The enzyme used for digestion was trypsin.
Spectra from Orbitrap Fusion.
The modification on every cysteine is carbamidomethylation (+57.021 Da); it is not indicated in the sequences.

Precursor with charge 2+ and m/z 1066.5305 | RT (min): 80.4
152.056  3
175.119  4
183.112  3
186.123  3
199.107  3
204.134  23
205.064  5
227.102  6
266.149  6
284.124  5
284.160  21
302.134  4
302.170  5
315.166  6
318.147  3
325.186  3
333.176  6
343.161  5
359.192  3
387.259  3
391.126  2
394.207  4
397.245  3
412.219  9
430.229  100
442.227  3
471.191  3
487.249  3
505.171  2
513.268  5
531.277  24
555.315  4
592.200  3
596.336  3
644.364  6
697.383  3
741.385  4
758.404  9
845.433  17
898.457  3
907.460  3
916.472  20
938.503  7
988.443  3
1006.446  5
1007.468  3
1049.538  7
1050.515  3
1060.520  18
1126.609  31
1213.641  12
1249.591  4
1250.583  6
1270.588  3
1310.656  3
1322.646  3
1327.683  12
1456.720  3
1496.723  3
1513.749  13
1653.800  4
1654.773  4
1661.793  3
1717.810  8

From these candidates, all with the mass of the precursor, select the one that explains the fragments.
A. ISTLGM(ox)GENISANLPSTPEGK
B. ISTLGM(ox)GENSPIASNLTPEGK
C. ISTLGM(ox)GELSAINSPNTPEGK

B - ISTLGM(ox)GENSPIASNLTPEGK. Matched b and y fragment ions: 10 for A, 16 for B and 9 for C.

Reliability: 99%
What each peak is:
430.229 → y4+
1126.609 → y11+
531.277 → y5+
204.134 → y2+
284.160 → b3-H2O+
916.472 → y9+
845.433 → y8+
1513.749 → y15+
1327.683 → y13+
1213.641 → y12+
758.404 → y7+
412.219 → y4-H2O+
1717.810 → y17+
315.166 → y3-H2O+
227.102 → int(PE)
644.364 → y6+
333.176 → y3+
1006.446 → b10+
302.170 → b3+
513.268 → y5-H2O+
205.064 → int(GM(ox))
284.124 → int(PEG)
1653.800 → y17-CH4SO+
555.315 → b6-CH4SO+
186.123 → y2-H2O+
359.192 → int(STLG)
318.147 → int(LGM(ox))
199.107 → int(TP)
1310.656 → y13-NH3+
1456.720 → y14+
898.457 → y9-H2O+
183.112 → b2-H2O+
596.336 → int(PIASNL)
397.245 → b4-H2O+
1496.723 → y15-NH3+
988.443 → b10-H2O+
1270.588 → b13-NH3+
391.126 → int(GM(ox)GE)